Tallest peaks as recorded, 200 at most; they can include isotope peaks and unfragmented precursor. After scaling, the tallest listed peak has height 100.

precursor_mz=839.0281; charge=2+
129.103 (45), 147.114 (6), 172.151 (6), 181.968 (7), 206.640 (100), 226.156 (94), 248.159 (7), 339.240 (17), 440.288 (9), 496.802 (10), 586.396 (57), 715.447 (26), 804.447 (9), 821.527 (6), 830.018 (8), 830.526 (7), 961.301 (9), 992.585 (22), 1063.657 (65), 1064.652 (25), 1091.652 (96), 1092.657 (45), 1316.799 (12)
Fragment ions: y1+ +K 147.114, y2+ +T 248.159, y5+ +PKL 586.396, b7+ 821.527, b9+ +NG 992.585, b9++ 496.802, b10+ +V 1091.652, b12+ +PK 1316.799, b13++ +L 715.447, y1-H2O+ 129.103, a10+ 1063.657, precursor-H2O++ 830.018, int(PK) 226.156, int(PKL) 339.240, int(PKLT) 440.288, precursor-H2O++ isotope 830.526, a10+ isotope 1064.652, b10+ isotope 1092.657
Top candidate: RPLIIVENGVPKLTK
Match confidence: strong, 90%
Calculated monoisotopic mass: 1676.0349 Da | Error: +4.0 ppm | Intensity explained: 81% | Backbone bonds with an ion: 6 of 14 | Protein match: DNA-directed RNA polymerase subunit beta (PF1564, Q8U0M3)

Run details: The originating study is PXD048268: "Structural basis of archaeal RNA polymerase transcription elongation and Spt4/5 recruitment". The biological source of the sample is Pyrococcus furiosus. Structure-function study of archaeal RNA polymerase and Spt4/5 in Pyrococcus furiosus. Affinity purification-mass spectrometry compared His-tagged RNA polymerase (rpoD-tagged strain) pulldowns with a His-tag-only control strain to identify interacting proteins, four replicates each. Recorded for this sample: material: His-tag affinity eluate from cell lysate; genotype: His-tagged rpoD (RNA polymerase subunit D); treatment: pulldown bait: His-tagged RNA polymerase; time: 12 hours growth; medium: half-strength SME with yeast extract, peptone, pyruvate; setting: 95 °C, anaerobic. Digestion: trypsin. The instrument in this experiment was Q Exactive HF.